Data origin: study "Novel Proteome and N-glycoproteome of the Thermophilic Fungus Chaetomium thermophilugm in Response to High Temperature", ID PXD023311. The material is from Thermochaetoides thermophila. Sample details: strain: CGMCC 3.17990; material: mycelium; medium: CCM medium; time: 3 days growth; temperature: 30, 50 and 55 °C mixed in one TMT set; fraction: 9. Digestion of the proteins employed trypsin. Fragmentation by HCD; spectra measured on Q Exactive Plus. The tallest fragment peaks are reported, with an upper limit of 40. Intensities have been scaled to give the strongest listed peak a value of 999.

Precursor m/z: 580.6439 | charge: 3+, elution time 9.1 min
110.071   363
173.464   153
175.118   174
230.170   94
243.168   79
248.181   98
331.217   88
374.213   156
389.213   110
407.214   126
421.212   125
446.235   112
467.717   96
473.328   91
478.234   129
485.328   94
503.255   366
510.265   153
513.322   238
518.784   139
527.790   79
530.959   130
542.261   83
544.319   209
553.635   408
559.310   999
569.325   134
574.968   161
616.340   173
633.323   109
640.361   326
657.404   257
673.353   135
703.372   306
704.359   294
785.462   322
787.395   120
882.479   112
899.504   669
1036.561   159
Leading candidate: (+229.16)-M(+15.99)QQAHNQLQQIR, firm, 99%
Molecular formula: C69[13C]4H123N24[15N]O22S; Error: -0.1 ppm; Backbone bonds with an ion: 7 of 11; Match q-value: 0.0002; Organism: Chaetomium thermophilum
Assignments:
- 110.071: imm(H)
- 175.118: y1
- 230.170: cleaved tag
- 421.212: b5^2+
- 478.234: b6^2+
- 518.784: y8^2+
- 542.261: b7^2+
- 544.319: y4
- 559.310: precursor-CH4SO^3+
- 569.325: b3-CH4SO
- 574.968: precursor-NH3^3+
- 633.323: b3
- 640.361: b4-CH4SO
- 657.404: y5
- 704.359: b4
- 785.462: y6
- 882.479: y7-NH3
- 899.504: y7
- 1036.561: y8